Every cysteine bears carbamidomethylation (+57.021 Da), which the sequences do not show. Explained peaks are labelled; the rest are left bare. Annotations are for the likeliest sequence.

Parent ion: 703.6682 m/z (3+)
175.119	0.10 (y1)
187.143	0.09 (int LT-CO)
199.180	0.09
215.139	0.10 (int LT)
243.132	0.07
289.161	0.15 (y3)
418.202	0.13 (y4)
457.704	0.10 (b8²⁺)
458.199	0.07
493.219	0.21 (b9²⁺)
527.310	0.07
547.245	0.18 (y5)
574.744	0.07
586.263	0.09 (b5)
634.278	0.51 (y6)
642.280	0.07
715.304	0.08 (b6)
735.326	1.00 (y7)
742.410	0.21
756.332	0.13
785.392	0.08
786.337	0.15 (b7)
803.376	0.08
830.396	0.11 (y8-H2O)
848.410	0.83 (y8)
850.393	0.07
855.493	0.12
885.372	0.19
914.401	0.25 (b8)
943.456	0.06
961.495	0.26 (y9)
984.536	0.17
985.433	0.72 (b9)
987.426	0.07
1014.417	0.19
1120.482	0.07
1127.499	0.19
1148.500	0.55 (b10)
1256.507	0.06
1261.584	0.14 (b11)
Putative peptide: AYDHVEAQAYILTSEEGGR
Est. probability: 99%
Alternative assignments: none found
PTMs: none
Formula: C91H137N25O33
Theoretical neutral mass: 2107.9811 Da
Precursor mass error: +0.8 ppm
Share of listed intensity explained: 73%
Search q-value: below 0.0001
From protein: Elongation factor Tu (100121273, A0A7M7H1V9)
Position in protein: 353-371
Observed mass: 2107.983 Da
Residues the ladder does not order: A1-V5

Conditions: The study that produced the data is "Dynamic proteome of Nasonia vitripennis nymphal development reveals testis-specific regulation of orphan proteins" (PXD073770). The sample under study is from Nasonia vitripennis. Proteolytic enzyme: trypsin. Data were collected on Q Exactive HF.